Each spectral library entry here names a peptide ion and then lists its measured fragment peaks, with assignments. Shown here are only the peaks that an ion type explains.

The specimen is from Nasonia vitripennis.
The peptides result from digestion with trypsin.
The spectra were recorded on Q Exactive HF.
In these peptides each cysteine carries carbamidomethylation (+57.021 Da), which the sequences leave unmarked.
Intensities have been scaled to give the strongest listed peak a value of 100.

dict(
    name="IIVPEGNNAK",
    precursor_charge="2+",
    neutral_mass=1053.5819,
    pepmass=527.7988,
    mz=[84.081,86.097,102.055,129.102,147.113,169.133,197.129,199.109,199.180,227.103,227.175,326.244,332.193,365.179,414.714,503.256,512.211,583.242,632.298,711.339,712.329,729.351,811.396,828.420],
    intensity=[8,33,1,10,5,1,1,1,68,3,100,6,3,41,5,11,1,3,9,4,7,82,1,23],
    annotation=["immonium K-NH3","immonium L/I","immonium E","y1-H2O","y1","int. VP-CO","int. VP","int. PE-CO","a2","int. PE","b2","b3","y3","y7++","y8++","y5","int. PEGNN","int. PEGNNA","y6","y7-H2O","y7-NH3","y7","y8-NH3","y8"]
)
How sure: secure